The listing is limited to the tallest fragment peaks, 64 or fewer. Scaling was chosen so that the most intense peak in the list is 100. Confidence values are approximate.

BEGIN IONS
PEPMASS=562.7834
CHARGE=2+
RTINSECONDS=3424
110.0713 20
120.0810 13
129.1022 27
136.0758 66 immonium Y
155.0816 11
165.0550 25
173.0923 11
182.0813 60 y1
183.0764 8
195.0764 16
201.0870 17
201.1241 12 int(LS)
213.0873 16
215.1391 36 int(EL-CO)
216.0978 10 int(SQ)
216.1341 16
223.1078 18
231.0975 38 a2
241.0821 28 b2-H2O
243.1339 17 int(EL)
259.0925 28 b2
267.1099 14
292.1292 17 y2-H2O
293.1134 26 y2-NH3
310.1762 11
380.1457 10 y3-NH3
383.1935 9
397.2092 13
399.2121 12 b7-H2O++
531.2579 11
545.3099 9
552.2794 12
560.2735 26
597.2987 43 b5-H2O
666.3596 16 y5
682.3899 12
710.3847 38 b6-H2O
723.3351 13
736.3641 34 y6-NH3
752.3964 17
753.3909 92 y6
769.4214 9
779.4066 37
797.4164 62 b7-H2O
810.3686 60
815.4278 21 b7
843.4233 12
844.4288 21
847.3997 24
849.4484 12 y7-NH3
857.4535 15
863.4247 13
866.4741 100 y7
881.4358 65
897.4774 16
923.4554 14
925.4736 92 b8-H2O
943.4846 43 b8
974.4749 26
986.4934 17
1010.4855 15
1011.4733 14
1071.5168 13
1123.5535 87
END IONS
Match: EELSRLSQY
P(correct): 99%
Mods: none; Formula: C48H77N13O18; Calculated mass: 1123.5510 Da; Precursor error: +1.1 ppm; Explained intensity: 53%; Backbone bonds with an ion: 5 of 8; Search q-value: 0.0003; Source protein: Arf-GAP with coiled-coil, ANK repeat and PH domain-containing protein 1 (ACAP1, Q15027); Protein positions: 208-216; Measured neutral mass: 1123.552 Da
Apparently also in the isolation window: EAISYYSKY, charge 2, m/z 562.27; its peaks: 201.0870 is b2, 310.1762 is y2, 397.2092 is y3, 560.2735 is y4, 723.3351 is y5, 810.3686 is y6, 923.4554 is y7

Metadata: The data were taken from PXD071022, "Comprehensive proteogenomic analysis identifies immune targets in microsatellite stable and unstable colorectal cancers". Sample: Homo sapiens. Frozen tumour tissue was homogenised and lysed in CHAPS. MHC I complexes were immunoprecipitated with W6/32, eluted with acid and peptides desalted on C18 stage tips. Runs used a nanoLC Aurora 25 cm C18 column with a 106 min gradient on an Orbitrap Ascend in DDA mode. Experimental condition: material: primary tumor tissue (large intestine); clinical group: colorectal adenocarcinoma; extract: HLA class I peptides (W6/32 immunoprecipitation). The peptides were analyzed without enzymatic digestion. MS instrument: Orbitrap Ascend.